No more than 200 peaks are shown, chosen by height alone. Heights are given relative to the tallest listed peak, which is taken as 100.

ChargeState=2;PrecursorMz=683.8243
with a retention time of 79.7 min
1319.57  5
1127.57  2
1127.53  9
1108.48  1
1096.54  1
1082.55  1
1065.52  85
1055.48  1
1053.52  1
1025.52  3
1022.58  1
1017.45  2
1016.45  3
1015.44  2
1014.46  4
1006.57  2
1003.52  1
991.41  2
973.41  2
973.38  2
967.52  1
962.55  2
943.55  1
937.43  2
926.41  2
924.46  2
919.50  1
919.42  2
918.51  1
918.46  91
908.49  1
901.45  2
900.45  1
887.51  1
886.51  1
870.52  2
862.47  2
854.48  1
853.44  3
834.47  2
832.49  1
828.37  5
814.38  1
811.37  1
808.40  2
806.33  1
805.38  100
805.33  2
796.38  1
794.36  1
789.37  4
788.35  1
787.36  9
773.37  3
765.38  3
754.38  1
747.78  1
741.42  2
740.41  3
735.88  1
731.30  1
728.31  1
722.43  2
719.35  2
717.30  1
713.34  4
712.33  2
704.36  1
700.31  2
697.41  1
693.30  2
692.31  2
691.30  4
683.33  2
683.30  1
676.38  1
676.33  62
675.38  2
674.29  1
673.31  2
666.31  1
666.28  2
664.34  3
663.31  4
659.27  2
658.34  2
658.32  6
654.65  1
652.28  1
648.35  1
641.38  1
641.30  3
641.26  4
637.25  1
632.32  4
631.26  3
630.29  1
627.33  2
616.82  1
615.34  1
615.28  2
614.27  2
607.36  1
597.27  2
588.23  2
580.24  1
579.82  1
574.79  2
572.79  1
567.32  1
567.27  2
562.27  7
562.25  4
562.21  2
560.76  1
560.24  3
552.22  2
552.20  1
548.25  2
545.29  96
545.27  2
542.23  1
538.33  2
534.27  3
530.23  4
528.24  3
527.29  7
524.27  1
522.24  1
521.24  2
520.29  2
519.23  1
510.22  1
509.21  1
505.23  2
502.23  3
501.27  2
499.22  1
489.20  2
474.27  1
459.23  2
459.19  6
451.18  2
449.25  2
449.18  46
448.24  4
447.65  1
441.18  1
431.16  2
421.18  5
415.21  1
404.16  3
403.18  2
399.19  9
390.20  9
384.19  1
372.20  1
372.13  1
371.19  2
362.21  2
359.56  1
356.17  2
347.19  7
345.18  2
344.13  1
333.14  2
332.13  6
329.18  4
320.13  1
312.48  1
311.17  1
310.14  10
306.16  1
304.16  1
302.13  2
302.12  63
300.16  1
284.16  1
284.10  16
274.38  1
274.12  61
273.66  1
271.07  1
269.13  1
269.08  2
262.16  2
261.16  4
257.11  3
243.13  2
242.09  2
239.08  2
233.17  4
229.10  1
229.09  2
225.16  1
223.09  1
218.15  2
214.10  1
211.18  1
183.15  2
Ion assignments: y2 +AK at 218.15 | y3 +E at 347.19 | y4 +T at 448.24 | y5 +P at 545.29 | y6 +M at 676.33 | y7 +E at 805.38 | y7^2 at 403.18 | y8 +I at 918.46 | y9 +F at 1065.52 | b2 +DW at 302.12 | b3 +F at 449.18 | b4 +I at 562.27 | b5 +E at 691.30 | y3-H2O at 329.18 | y5-H2O at 527.29 | y6-H2O at 658.32 | y7-H2O at 787.36 | y7-NH3 at 788.35 | y8-H2O at 900.45 | y8-NH3 at 901.45 | b2-H2O at 284.10 | a2 at 274.12 | a3 at 421.18 | a4 at 534.27 | a5 at 663.31 | int. MP at 229.10 | int. FI at 261.16 | int. FIE at 390.20 | int. PTEA at 399.19 | int. EMPT at 459.19 | int. FIEM at 521.24 | int. FIEM M+1 at 522.24 | b5 M+1 at 692.31
Call: DWFIEMPTEAK
Assignment confidence: secure
Share of listed intensity explained: 69%; Protein: Microtubule-associated protein 2 (MAP2, P11137); Residues: 264-274; Species: Homo sapiens

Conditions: Derived from Homo sapiens. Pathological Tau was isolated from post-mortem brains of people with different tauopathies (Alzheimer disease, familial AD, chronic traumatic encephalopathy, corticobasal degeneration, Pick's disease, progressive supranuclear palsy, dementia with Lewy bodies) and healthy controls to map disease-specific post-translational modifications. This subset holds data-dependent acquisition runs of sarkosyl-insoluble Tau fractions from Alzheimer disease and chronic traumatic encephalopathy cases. Recorded for this sample: material: cerebral cortex; clinical group: chronic traumatic encephalopathy; extract: sarkosyl-insoluble fraction. Enzymatic digestion was performed using trypsin. Instrument for these spectra: timsTOF Pro.